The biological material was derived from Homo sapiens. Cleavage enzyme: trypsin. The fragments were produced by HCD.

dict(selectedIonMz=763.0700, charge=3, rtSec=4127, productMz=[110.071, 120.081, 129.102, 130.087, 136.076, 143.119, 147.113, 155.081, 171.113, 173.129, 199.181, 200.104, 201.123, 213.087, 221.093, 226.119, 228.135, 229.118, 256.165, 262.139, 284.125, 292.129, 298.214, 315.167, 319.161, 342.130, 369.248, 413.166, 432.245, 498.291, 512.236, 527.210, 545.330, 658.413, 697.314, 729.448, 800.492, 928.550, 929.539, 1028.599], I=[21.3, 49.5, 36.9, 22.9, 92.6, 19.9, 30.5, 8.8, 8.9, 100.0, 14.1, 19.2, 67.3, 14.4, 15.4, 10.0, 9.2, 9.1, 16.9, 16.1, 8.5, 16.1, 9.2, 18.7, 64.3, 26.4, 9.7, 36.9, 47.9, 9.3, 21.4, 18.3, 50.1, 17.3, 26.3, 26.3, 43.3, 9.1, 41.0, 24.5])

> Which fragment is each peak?
129.102: y1-H2O, 130.087: y1-NH3, 136.076: imm(Y), 143.119: internal AV-CO, 147.113: y1, 171.113: internal AV, 173.129: a2, 200.104: internal GAA, 201.123: b2, 213.087: internal PD, 221.093: internal YG, 228.135: internal IN, 229.118: internal VQ(deam), 256.165: internal AAI, 262.139: y2, 292.129: internal AYG, 298.214: internal AIL, 315.167: b3, 319.161: y3, 342.130: internal PDE, 369.248: internal AAIL, 413.166: internal PDEA, 432.245: y4, 512.236: internal PDEAV, 545.330: y5, 658.413: y6, 729.448: y7, 800.492: y8, 929.539: y9, 1028.599: y10

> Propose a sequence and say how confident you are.
SINPDEAVAYGAAVQ(deam)AAILIGDK [0.90]; alternatively SINPDEAVAYGAAVQAAILIGDK via the M+1 peak [0.10]

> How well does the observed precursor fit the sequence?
+6.0 ppm, based on a calculated m/z of 763.0654.

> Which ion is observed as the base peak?
You are looking at a2 at m/z 173.129, which corresponds to the first 2 residues (SI), charge 1+, minus CO.

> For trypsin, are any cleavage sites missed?
Zero.